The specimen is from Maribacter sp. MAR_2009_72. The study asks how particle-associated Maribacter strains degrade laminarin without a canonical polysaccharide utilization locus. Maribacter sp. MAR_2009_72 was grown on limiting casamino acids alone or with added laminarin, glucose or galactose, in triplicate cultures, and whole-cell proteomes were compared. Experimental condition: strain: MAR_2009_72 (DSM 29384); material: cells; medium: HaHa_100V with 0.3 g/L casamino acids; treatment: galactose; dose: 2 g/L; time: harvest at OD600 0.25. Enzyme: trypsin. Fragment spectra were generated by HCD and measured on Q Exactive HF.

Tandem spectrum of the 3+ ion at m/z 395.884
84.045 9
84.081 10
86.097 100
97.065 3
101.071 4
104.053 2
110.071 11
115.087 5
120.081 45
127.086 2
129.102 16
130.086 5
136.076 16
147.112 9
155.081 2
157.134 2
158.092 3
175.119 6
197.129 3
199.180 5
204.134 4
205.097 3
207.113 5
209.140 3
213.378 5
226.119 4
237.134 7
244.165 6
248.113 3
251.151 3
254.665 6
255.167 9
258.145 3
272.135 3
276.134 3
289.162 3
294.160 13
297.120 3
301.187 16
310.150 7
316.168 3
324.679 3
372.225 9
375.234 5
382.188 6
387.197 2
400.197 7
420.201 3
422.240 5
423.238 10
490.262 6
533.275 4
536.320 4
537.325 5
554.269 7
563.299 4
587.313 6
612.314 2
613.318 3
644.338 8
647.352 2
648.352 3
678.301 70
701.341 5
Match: HVYPGFIAPGK, almost certain, 99%
Intensity explained: 52%; Bond coverage: 8 of 10; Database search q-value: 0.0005; Observed mass: 1184.630 Da; Order not shown by the fragments: H1-V2, P4-G5
Identified fragments: 84.081 (immonium K-NH3), 86.097 (immonium L/I), 110.071 (immonium H), 120.081 (immonium F), 127.086 (internal PG-CO), 129.102 (y1-H2O), 130.086 (y1-NH3), 136.076 (immonium Y), 147.112 (y1), 155.081 (internal PG), 204.134 (y2), 205.097 (internal GF), 209.140 (a2), 226.119 (internal APG), 237.134 (b2), 301.187 (y3), 372.225 (y4), 382.188 (b3-H2O), 400.197 (b3), 554.269 (b5), 701.341 (b6)